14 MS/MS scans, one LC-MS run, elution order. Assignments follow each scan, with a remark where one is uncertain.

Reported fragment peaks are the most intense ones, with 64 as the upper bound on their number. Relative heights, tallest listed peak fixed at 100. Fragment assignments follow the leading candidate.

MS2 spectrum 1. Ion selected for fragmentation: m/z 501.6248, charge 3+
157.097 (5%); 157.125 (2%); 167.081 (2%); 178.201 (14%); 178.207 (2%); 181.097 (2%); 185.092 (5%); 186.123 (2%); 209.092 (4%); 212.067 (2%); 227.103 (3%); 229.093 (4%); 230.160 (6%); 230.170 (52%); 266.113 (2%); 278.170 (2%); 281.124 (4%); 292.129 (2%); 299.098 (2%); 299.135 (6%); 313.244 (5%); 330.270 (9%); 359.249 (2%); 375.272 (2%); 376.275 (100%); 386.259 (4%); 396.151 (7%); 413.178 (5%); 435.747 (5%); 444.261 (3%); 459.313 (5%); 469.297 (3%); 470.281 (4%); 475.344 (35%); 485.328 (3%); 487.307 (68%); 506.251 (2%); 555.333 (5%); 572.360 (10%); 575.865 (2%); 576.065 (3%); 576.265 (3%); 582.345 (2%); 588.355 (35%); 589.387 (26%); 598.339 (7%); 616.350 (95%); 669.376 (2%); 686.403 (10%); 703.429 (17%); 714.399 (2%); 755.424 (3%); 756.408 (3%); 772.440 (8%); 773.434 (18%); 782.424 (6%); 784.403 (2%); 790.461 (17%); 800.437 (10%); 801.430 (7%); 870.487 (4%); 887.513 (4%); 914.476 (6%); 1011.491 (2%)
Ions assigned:
376.275	y1
475.344	y2
589.387	y3
703.429	y4
790.461	y5
887.513	y6
444.261	y6++
487.307	b2
616.350	b3
800.437	b5
914.476	b6
359.249	y1-NH3
572.360	y3-NH3
686.403	y4-NH3
773.434	y5-NH3
870.487	y6-NH3
435.747	y6-NH3++
469.297	b2-H2O
470.281	b2-NH3
598.339	b3-H2O
782.424	b5-H2O
1011.491	b7-NH3
506.251	b7-NH3++
330.270	a1
459.313	a2
588.355	a3
772.440	a5
157.097	internal-PS-CO
167.081	internal-PS-H2O
185.092	internal-PS
209.092	internal-EP-H2O
227.103	internal-EP
229.093	internal-NN
281.124	internal-PSN-H2O
299.135	internal-PSN
413.178	internal-PSNN
230.170	cleaved tag
Sequences that fit: {"[TMT6plex]-KEEPSNNVK[TMT6plex]": "tentative, 60%", "K[TMT6plex]EEPSNNVK[TMT6plex]": "speculative, 35%"}
Localization is not certain.
Protein's organism: Mus musculus

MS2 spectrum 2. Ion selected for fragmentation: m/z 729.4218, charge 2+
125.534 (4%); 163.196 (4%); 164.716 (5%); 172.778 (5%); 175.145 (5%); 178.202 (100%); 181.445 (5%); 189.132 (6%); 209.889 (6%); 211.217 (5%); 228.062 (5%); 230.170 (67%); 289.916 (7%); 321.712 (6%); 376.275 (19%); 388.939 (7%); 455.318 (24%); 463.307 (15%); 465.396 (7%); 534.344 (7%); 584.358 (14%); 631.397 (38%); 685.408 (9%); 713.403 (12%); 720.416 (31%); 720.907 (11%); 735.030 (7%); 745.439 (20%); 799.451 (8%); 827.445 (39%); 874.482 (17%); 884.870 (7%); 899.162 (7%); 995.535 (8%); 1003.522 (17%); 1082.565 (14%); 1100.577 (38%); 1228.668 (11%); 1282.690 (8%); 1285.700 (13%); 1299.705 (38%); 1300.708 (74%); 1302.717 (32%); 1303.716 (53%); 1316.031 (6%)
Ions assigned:
376.275	y1
463.307	y2
534.344	y3
631.397	y4
745.439	y5
874.482	y6
1003.522	y7
1100.577	y8
455.318	b2
584.358	b3
713.403	b4
827.445	b5
995.535	b7
1082.565	b8
685.408	a4
799.451	a5
720.416	precursor-H2O++
720.907	precursor-NH3++
230.170	cleaved tag
Sequences that fit: {"K[TMT6plex]PEENPASK[TMT6plex]": "good, 95%"}
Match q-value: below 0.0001
Protein's organism: Mus musculus

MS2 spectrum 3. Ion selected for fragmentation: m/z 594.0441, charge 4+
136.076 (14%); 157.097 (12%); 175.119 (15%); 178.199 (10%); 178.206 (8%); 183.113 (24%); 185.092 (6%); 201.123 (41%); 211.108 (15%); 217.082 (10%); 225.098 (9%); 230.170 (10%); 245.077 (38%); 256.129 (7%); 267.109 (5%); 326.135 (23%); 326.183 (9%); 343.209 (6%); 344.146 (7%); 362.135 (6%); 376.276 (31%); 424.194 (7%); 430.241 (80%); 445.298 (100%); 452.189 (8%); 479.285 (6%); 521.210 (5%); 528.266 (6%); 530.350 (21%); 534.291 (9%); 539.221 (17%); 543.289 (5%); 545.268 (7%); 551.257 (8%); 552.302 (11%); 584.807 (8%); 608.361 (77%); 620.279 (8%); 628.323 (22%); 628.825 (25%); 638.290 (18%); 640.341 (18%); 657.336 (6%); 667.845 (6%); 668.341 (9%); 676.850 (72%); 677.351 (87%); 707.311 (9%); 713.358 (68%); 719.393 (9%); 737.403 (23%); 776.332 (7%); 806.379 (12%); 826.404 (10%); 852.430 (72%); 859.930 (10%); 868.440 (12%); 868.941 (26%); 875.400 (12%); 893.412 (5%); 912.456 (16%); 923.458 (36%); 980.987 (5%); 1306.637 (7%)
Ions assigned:
175.119	y1
343.209	y3
430.241	y4
545.268	y5
713.358	y7
528.266	y10++
584.807	y11++
628.323	y12++
676.850	y13++
868.440	y17++
157.097	b2
551.257	b6
638.290	b7
806.379	b9
893.412	b10
326.183	y3-NH3
667.845	y13-H2O++
668.341	y13-NH3++
859.930	y17-NH3++
620.279	b7-H2O
875.400	b10-H2O
256.129	internal-SPA
640.341	internal-PSLARD
628.825	y12++ isotope
677.351	y13++ isotope
Sequences that fit: {"VGGAEHSPASQPSLARDPADSPAR": "firm, 99%"}
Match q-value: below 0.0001
Protein's organism: Mus musculus

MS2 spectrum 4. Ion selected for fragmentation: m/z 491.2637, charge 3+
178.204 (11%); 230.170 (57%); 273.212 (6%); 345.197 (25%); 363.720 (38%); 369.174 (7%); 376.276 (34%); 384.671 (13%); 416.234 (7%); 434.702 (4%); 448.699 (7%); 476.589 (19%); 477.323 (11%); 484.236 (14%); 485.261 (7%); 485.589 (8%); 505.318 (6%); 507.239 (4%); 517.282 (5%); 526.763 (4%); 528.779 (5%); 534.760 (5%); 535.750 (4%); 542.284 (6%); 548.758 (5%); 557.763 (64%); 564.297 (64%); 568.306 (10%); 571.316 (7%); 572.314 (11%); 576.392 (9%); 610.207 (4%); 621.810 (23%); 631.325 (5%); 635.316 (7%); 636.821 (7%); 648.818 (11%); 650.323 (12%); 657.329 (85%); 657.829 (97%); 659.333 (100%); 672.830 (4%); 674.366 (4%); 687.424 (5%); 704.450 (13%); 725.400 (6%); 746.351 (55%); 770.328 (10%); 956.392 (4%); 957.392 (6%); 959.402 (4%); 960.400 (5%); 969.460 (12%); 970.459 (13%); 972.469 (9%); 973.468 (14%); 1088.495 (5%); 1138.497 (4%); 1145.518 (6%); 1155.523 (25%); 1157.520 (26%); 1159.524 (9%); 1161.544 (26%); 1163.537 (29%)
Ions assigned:
376.276	y1
477.323	y2
576.392	y3
704.450	y4
528.779	y7++
564.297	y8++
345.197	b1
416.234	b2
517.282	b3
631.325	b4
687.424	y4-NH3
485.261	precursor-H2O+++
485.589	precursor-NH3+++
230.170	cleaved tag
Sequences that fit: {"[TMT6plex]-DATNDQVTK[TMT6plex] with a sodium ion in place of a proton (+21.982 Da); the site is not settled": "good, 90%"}
Protein's organism: Mus musculus

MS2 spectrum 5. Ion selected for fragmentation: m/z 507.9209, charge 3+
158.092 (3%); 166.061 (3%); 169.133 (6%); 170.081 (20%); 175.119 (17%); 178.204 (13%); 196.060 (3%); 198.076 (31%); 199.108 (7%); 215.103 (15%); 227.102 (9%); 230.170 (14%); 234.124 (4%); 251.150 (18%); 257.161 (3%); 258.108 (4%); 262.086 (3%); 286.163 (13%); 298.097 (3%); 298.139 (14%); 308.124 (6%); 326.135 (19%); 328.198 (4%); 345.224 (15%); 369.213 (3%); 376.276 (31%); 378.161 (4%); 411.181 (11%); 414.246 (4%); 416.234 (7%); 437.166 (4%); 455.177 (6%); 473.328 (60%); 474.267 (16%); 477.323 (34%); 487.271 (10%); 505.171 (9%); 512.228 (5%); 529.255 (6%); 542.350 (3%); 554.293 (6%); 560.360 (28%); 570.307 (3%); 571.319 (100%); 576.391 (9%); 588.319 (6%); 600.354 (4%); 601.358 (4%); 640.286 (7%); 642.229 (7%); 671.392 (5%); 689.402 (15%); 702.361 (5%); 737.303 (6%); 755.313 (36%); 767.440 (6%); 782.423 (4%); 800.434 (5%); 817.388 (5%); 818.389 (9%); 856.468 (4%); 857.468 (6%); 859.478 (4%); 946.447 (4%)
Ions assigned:
175.119	y1
345.224	y3
474.267	y4
571.319	y5
286.163	y5++
767.440	y7
251.150	b2
411.181	b3
512.228	b4
640.286	b5
755.313	b6
378.161	b6++
158.092	y1-NH3
257.161	y2-NH3
328.198	y3-NH3
554.293	y5-NH3
737.303	b6-H2O
298.139	internal-PEA
505.171	internal-C[Carbamidomethyl]TQD
Sequences that fit: {"LHC[Carbamidomethyl]TQDPVPEAVR": "firm, 99%"}
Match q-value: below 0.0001
Protein's organism: Mus musculus

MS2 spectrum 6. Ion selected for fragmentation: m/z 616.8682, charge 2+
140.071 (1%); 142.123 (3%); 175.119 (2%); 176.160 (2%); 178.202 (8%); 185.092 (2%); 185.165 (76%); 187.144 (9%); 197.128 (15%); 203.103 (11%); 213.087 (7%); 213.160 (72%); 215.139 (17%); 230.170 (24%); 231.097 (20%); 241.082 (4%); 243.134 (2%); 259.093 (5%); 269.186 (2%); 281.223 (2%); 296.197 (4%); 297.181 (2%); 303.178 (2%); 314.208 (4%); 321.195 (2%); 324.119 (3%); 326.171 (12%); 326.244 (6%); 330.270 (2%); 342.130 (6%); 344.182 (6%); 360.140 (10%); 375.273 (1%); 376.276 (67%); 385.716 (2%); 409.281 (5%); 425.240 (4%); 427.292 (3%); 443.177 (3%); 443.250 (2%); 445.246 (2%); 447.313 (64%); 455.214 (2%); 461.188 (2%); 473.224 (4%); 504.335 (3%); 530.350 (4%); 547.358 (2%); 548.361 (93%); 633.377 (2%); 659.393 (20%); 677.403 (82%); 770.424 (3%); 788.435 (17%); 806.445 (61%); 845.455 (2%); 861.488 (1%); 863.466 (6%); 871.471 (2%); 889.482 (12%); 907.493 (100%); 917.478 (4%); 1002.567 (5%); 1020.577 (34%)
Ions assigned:
376.276	y1
447.313	y2
548.361	y3
677.403	y4
806.445	y5
907.493	y6
1020.577	y7
213.160	b2
326.244	b3
427.292	b4
530.350	y3-H2O
659.393	y4-H2O
788.435	y5-H2O
889.482	y6-H2O
445.246	y6-H2O++
1002.567	y7-H2O
409.281	b4-H2O
185.165	a2
187.144	internal-IT-CO
197.128	internal-IT-H2O
203.103	internal-TE-CO
213.087	internal-TE-H2O
215.139	internal-IT
231.097	internal-TE
241.082	internal-EE-H2O
259.093	internal-EE
296.197	internal-VIT-H2O
314.208	internal-VIT
326.171	internal-ITE-H2O
342.130	internal-TEE-H2O
344.182	internal-ITE
360.140	internal-TEE
443.250	internal-VITE
461.188	internal-TEET
473.224	internal-ITEE
230.170	cleaved tag
Sequences that fit: {"LVITEETAK[TMT6plex]": "firm, 99%"}
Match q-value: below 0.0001
Protein's organism: Mus musculus

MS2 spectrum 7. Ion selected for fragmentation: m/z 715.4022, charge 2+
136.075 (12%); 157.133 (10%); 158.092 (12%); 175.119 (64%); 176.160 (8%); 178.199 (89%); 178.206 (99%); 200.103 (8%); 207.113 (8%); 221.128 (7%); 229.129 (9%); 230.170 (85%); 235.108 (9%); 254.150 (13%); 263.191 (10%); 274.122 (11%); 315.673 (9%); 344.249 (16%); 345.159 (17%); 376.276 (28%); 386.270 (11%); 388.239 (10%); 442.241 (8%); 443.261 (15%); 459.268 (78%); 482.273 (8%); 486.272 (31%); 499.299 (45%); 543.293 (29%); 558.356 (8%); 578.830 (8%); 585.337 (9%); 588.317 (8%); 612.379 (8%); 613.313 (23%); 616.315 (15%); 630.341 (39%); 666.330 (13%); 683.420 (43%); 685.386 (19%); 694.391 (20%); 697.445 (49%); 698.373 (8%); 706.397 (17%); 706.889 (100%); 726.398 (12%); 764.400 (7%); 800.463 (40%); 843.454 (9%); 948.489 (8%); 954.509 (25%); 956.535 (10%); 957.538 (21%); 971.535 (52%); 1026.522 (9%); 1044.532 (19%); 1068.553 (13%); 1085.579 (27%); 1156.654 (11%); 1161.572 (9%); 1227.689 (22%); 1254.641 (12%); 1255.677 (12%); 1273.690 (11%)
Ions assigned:
175.119	y1
459.268	y4
800.463	y7
1044.532	y9
386.270	b1
630.341	b3
971.535	b6
486.272	b6++
1085.579	b7
543.293	b7++
1255.677	b9
158.092	y1-NH3
229.129	y2-NH3
442.241	y4-NH3
1026.522	y9-H2O
613.313	b3-NH3
726.398	b4-NH3
954.509	b6-NH3
1068.553	b7-NH3
1227.689	a9
706.397	precursor-H2O++
706.889	precursor-NH3++
230.170	cleaved tag
Sequences that fit: {"[TMT6plex]-REDLLN[Deamidated]NVAR": "firm, 99%"}
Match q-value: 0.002
Protein's organism: Mus musculus

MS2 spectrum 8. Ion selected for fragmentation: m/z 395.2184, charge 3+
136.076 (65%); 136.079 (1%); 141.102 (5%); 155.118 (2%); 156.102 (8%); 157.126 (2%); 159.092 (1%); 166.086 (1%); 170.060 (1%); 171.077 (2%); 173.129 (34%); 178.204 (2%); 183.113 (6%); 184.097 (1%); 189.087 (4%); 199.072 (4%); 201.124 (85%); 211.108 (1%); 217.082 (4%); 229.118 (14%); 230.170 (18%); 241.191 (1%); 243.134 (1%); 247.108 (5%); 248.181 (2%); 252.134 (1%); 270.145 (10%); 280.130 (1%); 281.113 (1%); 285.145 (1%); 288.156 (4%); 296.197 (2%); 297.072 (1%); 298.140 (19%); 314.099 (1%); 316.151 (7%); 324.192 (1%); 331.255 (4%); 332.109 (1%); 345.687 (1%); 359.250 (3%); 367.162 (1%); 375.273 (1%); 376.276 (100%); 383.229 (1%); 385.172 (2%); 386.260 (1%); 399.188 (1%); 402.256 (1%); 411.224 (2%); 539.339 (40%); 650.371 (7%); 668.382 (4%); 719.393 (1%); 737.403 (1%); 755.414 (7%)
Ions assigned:
376.276	y1
539.339	y2
668.382	y3
755.414	y4
229.118	b2
316.151	b3
359.250	y1-NH3
650.371	y3-H2O
737.403	y4-H2O
211.108	b2-H2O
298.140	b3-H2O
411.224	b4-H2O
201.124	a2
288.156	a3
189.087	internal-SE-CO
199.072	internal-SE-H2O
217.082	internal-SE
136.076	imm. Y
230.170	cleaved tag
Sequences that fit: {"DISLSEYK[TMT6plex]": "firm, 99%"}
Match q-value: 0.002
Protein's organism: Mus musculus

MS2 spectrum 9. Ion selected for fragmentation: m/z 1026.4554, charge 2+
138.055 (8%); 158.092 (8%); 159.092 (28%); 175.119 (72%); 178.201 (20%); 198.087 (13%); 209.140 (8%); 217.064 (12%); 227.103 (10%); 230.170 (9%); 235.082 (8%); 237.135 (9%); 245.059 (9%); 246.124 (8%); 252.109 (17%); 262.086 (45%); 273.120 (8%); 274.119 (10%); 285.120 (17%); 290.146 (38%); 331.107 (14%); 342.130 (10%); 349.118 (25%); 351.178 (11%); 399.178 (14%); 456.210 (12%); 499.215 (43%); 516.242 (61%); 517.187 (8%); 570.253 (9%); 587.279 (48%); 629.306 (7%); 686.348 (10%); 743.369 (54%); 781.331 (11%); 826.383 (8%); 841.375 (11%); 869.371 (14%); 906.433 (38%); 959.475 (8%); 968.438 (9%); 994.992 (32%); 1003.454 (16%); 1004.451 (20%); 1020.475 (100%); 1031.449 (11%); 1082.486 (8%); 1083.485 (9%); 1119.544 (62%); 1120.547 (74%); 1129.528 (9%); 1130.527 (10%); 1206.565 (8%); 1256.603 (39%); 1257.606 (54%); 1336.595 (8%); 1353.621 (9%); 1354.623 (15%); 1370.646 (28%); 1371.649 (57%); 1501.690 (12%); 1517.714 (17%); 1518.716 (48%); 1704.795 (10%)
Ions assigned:
175.119	y1
290.146	y2
516.242	y4
587.279	y5
686.348	y6
743.369	y7
906.433	y8
1020.475	y9
1119.544	y10
1256.603	y11
1370.646	y12
1517.714	y13
262.086	b2
349.118	b3
158.092	y1-NH3
273.120	y2-NH3
499.215	y4-NH3
570.253	y5-NH3
1003.454	y9-NH3
1353.621	y12-NH3
198.087	b2-CH4SO
245.059	b2-NH3
285.120	b3-CH4SO
331.107	b3-H2O
517.187	b4-H2O
869.371	b7-CH4SO
968.438	b8-CH4SO
1082.486	b9-CH4SO
209.140	internal-HV-CO
227.103	internal-PE
237.135	internal-HV
246.124	internal-SW-CO
252.109	internal-NH
274.119	internal-SW
342.130	internal-PED
351.178	internal-NHV
399.178	internal-FNH
159.092	imm. W
1083.485	b9-CH4SO isotope
1120.547	y10 isotope
1257.606	y11 isotope
1354.623	y12-NH3 isotope
Sequences that fit: {"M[Oxidation]NSWFNHVNYGVAPEDR": "firm, 99%"}
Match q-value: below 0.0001
Protein's organism: Mus musculus

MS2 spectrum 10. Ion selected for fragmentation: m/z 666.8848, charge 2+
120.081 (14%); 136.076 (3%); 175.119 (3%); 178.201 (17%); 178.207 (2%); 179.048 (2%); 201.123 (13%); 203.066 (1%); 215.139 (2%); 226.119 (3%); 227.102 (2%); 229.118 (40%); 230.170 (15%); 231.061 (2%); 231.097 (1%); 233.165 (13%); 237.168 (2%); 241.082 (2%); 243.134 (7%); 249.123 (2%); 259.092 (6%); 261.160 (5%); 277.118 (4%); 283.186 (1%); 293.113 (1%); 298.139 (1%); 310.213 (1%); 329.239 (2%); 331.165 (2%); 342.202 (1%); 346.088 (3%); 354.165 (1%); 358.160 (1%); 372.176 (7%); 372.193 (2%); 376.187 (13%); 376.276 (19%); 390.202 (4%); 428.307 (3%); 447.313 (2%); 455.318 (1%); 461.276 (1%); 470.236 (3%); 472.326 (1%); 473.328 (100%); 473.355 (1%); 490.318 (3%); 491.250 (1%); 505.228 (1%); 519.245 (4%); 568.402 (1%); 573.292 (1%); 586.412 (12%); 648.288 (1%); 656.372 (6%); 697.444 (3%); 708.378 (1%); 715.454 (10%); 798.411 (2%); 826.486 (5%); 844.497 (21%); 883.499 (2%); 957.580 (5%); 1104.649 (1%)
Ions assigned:
376.276	y1
473.328	y2
586.412	y3
715.454	y4
844.497	y5
957.580	y6
1104.649	y7
229.118	b2
376.187	b3
455.318	y2-H2O
568.402	y3-H2O
697.444	y4-H2O
826.486	y5-H2O
201.123	a2
215.139	internal-IE-CO
231.097	internal-EE-CO
233.165	internal-FI-CO
241.082	internal-EE-H2O
243.134	internal-IE
249.123	internal-EF-CO
259.092	internal-EE
261.160	internal-FI
277.118	internal-EF
354.165	internal-IEE-H2O
372.176	internal-IEE
372.193	internal-EFI-H2O
390.202	internal-EFI
519.245	internal-EFIE
120.081	imm. F
230.170	cleaved tag
Sequences that fit: {"VEFIEELPK[TMT6plex]": "firm, 99%"}
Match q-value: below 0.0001
Protein's organism: Mus musculus

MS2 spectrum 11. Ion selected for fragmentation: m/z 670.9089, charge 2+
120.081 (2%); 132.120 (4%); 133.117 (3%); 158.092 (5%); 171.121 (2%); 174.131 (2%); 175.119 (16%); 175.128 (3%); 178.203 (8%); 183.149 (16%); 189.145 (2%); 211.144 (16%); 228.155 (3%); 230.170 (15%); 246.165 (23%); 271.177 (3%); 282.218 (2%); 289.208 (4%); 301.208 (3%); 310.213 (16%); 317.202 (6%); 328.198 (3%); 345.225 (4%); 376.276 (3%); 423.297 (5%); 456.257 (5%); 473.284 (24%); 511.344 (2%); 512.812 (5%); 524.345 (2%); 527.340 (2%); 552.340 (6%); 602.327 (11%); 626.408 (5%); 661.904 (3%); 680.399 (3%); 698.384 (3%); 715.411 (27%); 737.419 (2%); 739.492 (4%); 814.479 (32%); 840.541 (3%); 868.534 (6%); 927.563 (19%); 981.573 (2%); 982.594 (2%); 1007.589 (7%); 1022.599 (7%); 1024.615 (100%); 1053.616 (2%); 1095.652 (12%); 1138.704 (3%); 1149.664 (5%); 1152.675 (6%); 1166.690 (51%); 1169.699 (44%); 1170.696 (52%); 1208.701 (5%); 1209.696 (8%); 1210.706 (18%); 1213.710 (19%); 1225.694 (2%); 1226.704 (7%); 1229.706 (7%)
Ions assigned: -
Sequences that fit: not identified

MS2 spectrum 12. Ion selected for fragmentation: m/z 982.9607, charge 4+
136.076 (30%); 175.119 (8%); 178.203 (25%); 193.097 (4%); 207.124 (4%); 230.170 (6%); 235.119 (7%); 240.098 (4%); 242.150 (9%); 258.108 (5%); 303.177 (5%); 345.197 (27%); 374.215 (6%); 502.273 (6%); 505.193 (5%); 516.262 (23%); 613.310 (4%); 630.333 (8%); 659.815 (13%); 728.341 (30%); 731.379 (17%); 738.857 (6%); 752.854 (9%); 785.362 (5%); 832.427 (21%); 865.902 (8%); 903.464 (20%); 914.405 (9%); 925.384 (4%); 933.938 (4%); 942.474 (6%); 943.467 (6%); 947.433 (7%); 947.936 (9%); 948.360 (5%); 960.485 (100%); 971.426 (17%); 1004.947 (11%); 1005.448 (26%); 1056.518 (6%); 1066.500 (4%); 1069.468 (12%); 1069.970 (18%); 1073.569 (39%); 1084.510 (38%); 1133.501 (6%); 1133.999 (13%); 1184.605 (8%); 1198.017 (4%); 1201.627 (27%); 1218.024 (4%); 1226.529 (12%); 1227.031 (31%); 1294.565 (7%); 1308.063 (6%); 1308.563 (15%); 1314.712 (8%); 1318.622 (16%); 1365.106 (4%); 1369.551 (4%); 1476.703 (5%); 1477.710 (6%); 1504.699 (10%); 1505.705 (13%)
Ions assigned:
175.119	y1
303.177	y2
374.215	y3
502.273	y4
630.333	y5
731.379	y6
832.427	y7
903.464	y8
960.485	y9
1073.569	y10
1201.627	y11
1314.712	y12
345.197	b1
516.262	b3
613.310	b4
942.474	y9-H2O
943.467	y9-NH3
1184.605	y11-NH3
1066.500	b9-NH3
207.124	internal-PH-CO
235.119	internal-PH
240.098	internal-EQ-H2O
242.150	internal-LQ
258.108	internal-EQ
505.193	internal-PEYD
136.076	imm. Y
230.170	cleaved tag
Sequences that fit: {"[TMT6plex]-N[Deamidated]GNPNGEGLPHWPEYDEQEGYLQIGATTQQAQR as its M+1 isotope": "good, 90%"}
Protein's organism: Mus musculus

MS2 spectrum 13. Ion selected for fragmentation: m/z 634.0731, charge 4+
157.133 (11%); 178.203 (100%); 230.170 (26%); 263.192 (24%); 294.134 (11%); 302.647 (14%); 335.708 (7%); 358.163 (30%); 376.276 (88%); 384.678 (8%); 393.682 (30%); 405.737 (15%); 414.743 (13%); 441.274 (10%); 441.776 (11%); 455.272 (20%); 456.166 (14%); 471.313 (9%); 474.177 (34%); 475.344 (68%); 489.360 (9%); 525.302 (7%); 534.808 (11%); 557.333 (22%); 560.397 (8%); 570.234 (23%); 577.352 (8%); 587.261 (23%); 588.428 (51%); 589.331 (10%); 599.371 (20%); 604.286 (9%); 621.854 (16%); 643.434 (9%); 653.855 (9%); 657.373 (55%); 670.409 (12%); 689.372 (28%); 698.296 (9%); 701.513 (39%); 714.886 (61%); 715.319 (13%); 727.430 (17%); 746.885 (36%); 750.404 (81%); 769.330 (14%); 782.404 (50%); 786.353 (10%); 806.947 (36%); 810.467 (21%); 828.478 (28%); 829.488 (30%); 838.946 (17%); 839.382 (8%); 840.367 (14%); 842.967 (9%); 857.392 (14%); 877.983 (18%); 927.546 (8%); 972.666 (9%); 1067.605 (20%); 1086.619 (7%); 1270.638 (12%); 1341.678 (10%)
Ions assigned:
376.276	y1
489.360	y2
560.397	y3
525.302	y7++
589.331	y8++
653.855	y9++
689.372	y10++
746.885	y11++
782.404	y12++
838.946	y13++
474.177	b4
587.261	b5
715.319	b6
786.353	b7
857.392	b8
643.434	y4-CH4SO
557.333	y8-CH4SO++
621.854	y9-CH4SO++
657.373	y10-CH4SO++
714.886	y11-CH4SO++
750.404	y12-CH4SO++
806.947	y13-CH4SO++
456.166	b4-H2O
570.234	b5-NH3
698.296	b6-NH3
769.330	b7-NH3
839.382	b8-H2O
840.367	b8-NH3
230.170	cleaved tag
Sequences that fit: {"QC[Carbamidomethyl]ANLQAAIADAEQRGEM[Oxidation]ALK[TMT6plex]": "firm, 99%"}
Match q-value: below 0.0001

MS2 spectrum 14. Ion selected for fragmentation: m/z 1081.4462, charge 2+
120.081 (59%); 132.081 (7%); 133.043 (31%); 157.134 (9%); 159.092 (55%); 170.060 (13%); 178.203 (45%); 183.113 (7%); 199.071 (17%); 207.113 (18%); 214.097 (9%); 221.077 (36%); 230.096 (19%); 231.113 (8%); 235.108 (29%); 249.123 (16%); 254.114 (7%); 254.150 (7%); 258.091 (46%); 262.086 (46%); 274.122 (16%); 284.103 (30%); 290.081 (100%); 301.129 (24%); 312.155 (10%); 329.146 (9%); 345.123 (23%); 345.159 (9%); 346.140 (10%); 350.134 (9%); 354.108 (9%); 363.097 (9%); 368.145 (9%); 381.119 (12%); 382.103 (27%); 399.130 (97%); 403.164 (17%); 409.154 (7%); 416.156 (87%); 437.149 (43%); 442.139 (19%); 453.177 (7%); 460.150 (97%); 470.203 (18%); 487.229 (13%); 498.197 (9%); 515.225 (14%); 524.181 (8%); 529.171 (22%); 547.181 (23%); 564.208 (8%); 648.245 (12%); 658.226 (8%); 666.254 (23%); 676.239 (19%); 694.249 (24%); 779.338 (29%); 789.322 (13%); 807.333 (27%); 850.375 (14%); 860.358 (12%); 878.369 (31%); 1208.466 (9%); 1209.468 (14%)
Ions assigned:
221.077	y2
368.145	y3
301.129	b2
416.156	b3
515.225	b4
1208.466	b10
350.134	y3-H2O
284.103	b2-NH3
399.130	b3-NH3
498.197	b4-NH3
487.229	a4
312.155	internal-DVP
329.146	internal-NDV
345.123	internal-PC[Carbamidomethyl]S
345.159	internal-AIC[Carbamidomethyl]
363.097	internal-C[Carbamidomethyl]SD
403.164	internal-IC[Carbamidomethyl]E
437.149	internal-C[Carbamidomethyl]EF
460.150	internal-PC[Carbamidomethyl]SD
524.181	internal-C[Carbamidomethyl]EFS
547.181	internal-PC[Carbamidomethyl]SDS
694.249	internal-PC[Carbamidomethyl]SDSF
120.081	imm. F
133.043	imm. C(cam)
159.092	imm. W
Sequences that fit: {"WNDVPC[Carbamidomethyl]SDSFLAIC[Carbamidomethyl]EFSD": "good, 85%"}
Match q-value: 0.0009
Protein's organism: Mus musculus

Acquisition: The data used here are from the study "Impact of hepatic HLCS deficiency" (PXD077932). Sample: Mus musculus. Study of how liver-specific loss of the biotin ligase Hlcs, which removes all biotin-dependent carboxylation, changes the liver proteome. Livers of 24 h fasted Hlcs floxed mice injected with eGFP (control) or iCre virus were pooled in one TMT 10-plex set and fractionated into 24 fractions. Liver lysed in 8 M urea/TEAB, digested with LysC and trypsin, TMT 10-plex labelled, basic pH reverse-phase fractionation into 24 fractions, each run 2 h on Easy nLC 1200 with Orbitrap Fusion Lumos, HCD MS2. Enzyme used for proteolysis: trypsin. Instrument: Orbitrap Fusion Lumos, HCD.